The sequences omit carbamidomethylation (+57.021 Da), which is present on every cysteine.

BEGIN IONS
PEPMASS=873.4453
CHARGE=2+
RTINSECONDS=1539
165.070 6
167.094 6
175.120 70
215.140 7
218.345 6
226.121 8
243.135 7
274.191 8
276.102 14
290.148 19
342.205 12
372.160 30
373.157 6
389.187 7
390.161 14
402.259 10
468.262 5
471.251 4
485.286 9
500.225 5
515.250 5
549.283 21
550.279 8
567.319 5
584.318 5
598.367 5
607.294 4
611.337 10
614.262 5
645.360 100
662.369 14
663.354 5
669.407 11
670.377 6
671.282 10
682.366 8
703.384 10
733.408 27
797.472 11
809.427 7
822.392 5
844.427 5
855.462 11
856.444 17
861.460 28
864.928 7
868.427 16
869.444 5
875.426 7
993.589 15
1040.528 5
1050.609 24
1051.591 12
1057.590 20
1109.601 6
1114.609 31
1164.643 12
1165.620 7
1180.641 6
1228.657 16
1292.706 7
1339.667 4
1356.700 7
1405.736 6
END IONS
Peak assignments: 175.120 (y1), 274.191 (y2), 549.283 (y4), 662.369 (y5), 733.408 (y6), 861.460 (y7), 1057.590 (y9), 1114.609 (y10), 1228.657 (y11), 1356.700 (y12), 243.135 (b2), 485.286 (y4-CH4SO), 598.367 (y5-CH4SO), 669.407 (y6-CH4SO), 797.472 (y7-CH4SO), 993.589 (y9-CH4SO), 1050.609 (y10-CH4SO), 1292.706 (y12-CH4SO), 372.160 (b3-H2O), 500.225 (b4-H2O), 614.262 (b5-H2O), 671.282 (b6-H2O), 215.140 (a2), 864.928 (precursor-NH3 2+), 389.187 (int(IM[Oxidation]Q))
Peptide: EIM[Oxidation]QNGPVQAIM[Oxidation]QVR, almost certain, 99%
Modified residues: oxidation on M3 and oxidation on M12
Calculated monoisotopic mass: 1744.8600 Da
Intensity explained: 50%
Bond coverage: 11 of 14
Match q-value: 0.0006
Neutral mass: 1744.876 Da

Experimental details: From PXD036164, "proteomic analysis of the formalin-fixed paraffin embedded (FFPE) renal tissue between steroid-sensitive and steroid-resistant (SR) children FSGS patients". Sample: Homo sapiens. Sample details: material: kidney biopsy, formalin-fixed paraffin-embedded; clinical group: focal segmental glomerulosclerosis (children). The protease here was trypsin. For these measurements the instrument was Q Exactive HF and fragmentation was done by HCD.